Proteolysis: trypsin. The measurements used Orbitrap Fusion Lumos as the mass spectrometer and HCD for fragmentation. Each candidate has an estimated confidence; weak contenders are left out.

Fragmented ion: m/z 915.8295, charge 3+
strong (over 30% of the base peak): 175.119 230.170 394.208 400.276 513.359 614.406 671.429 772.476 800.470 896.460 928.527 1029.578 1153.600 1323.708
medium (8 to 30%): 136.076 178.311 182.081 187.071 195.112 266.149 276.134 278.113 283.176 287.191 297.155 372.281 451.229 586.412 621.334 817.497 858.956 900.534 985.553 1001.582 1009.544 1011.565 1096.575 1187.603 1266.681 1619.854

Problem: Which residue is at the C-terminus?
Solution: Arginine, symbol R.

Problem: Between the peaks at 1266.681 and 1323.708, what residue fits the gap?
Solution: With a residue mass of 57.021, glycine (G) matches the gap of 57.027.

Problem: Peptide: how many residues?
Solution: Peptide length = 24 residues.

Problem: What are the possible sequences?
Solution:
1. [+229.1629]-GLLTGEQTPPAQGLGSLFQAFVER: 99%

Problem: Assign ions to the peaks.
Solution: y1 175.119, int(GE) 187.071, int(PP) 195.112, intact tag 230.170, int(PPA) 266.149, int(FQ) 276.134, b1 287.191, int(PAQ) 297.155, a2 372.281, int(PPAQ) 394.208, b2 400.276, int(PPAQG) 451.229, b3 513.359, a4 586.412, b4 614.406, y5 621.334, b5 671.429, a6 772.476, b6 800.470, y16++ 858.956, y7 896.460, a7 900.534, b7 928.527, a8 1001.582, y8 1009.544, b8-H2O 1011.565, b8 1029.578, y9 1096.575, y10 1153.600, y11 1266.681, y12 1323.708, y15 1619.854

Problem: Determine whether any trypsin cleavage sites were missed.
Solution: No.